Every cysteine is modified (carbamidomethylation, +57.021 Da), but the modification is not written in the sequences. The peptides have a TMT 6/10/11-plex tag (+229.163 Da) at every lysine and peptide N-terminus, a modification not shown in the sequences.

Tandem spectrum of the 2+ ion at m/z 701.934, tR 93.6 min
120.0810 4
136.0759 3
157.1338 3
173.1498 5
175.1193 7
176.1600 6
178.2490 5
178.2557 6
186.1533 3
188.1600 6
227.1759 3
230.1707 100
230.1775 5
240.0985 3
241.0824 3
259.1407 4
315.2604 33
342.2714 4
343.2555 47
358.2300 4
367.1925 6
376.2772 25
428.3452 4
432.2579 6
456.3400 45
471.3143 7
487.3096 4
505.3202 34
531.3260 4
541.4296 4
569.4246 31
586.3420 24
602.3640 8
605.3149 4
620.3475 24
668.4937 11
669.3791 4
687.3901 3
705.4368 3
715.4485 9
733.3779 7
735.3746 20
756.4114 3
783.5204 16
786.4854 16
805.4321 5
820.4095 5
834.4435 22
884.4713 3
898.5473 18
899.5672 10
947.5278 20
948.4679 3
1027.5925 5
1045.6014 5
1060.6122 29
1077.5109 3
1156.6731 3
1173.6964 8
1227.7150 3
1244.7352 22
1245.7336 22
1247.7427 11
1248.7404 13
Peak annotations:
y(1) 376.28
y(2) 505.32
y(3) 620.35
y(4) 735.37
y(5) 834.44
y(6) 947.53
y(7) 1060.61
b(1) 343.26
b(2) 456.34
b(3) 569.42
b(4) 668.49
b(5) 783.52
b(6) 898.55
b(7) 1027.59
y(2)-H2O 487.31
a(1) 315.26
a(2) 428.35
a(3) 541.43
int. LL 227.18
whole tag 230.17
Suggested sequence: ILLVDDEK - 0.99
Modified residues: only the fixed ones | Calculated monoisotopic mass: 1401.8485 Da | Bond coverage: 7 of 7 | Protein: Stage 0 sporulation protein A homolog (Dhaf_1367, B8G2A5) | Organism: Desulfitobacterium hafniense | Measured neutral mass: 1401.853 Da | Order taken from the database: none

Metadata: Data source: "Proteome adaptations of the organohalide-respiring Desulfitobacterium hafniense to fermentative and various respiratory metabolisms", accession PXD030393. Derived from Desulfitobacterium hafniense DCB-2. Sample conditions: strain: DCB-2; material: cells; extract: OFF-Gel peptide fraction; fraction: 01. Proteolysis: trypsin. Instrument: Orbitrap Fusion Lumos; fragmentation: HCD.